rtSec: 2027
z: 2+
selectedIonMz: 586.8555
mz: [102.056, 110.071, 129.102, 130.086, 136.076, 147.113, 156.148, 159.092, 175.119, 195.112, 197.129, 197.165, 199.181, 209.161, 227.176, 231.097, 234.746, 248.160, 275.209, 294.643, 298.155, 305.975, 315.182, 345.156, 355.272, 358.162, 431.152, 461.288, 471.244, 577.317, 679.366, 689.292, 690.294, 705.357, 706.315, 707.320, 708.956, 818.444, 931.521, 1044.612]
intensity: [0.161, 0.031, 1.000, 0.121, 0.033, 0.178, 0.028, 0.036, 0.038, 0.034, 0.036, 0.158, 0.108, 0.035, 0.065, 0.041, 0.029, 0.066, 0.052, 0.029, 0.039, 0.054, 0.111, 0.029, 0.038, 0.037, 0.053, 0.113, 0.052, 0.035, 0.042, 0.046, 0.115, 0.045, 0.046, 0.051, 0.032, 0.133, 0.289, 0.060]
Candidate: KILIEDWKK [99%]
Elemental formula: C56H93N13O14
Calculated mass: 1171.6965 Da
Mass error: -0.0 ppm
Share of listed intensity explained: 63%
Bond coverage: 7 of 8
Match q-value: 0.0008
Observed mass: 1171.696 Da
Explained peaks: 129.10: y1-H2O | 931.52: y7 | 147.11: y1 | 102.06: immonium E | 818.44: y6 | 130.09: y1-NH3 | 461.29: y3 | 1044.61: y8 | 275.21: y2 | 471.24: internal-LIED | 705.36: y5 | 355.27: b3 | 358.16: internal-IED | 159.09: immonium W

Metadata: This one is from Homo sapiens. Sample conditions: run type: fraction series; material: kidney cortex biopsy, pooled; fraction: gel slice 10. Proteolysis: trypsin. The peptides were measured on Q Exactive HF.